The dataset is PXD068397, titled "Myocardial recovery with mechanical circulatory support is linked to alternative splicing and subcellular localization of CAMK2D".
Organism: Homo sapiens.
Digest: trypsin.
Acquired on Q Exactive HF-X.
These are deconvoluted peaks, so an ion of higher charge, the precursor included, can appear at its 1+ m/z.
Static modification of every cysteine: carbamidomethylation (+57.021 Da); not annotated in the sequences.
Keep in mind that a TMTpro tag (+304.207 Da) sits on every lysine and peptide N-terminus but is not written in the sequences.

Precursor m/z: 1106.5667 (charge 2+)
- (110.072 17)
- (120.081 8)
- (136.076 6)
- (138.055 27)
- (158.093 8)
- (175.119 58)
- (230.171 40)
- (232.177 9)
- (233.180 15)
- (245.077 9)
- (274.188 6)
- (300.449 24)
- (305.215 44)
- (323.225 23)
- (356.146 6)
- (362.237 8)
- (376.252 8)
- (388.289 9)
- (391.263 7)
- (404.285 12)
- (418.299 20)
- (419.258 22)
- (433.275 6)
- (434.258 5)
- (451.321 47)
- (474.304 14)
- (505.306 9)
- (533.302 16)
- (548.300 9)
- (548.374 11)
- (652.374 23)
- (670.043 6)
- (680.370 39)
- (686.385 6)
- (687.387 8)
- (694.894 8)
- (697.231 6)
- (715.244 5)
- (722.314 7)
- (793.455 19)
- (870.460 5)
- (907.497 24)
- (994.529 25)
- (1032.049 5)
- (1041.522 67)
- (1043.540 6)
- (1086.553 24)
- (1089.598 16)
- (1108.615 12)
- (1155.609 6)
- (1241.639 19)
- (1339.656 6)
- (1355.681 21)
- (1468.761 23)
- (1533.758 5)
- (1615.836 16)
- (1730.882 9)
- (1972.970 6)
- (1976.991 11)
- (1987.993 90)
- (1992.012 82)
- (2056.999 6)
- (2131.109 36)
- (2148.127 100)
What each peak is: 120.08 imm. F, 158.09 y1-NH3, 175.12 y1, 274.19 y2, 305.22 intact tag, 356.15 internal PEE, 391.26 a1, 419.26 b1, 474.30 y4, 505.31 a2, 533.30 b2, 652.37 a3, 680.37 b3, 686.39 y6-CH4SO, 793.46 b4, 907.50 b5, 994.53 b6, 1041.52 y9-CH4SO, 1089.60 b7-H2O, 1241.64 y11-CH4SO, 1355.68 y12-CH4SO, 1468.76 y13-CH4SO, 1615.84 y14-CH4SO
Hits:
1) NNFLNSLPEEM[+15.9949]ESLVR (almost certain, 99%)
Modified residues: oxidation on M11 | Formula: C89[13C]7H155N23[15N]2O32S | Monoisotopic mass: 2211.1166 Da | Matched intensity: 40% | Cleavages seen: 9 of 15 | Protein match: Leucine-rich repeat-containing protein 40 (LRRC40, Q9H9A6) | Location: 481-496 | Taxon: Homo sapiens | Observed mass: 2211.119 Da | Stretches of unproven order: L7-E12, S13-L14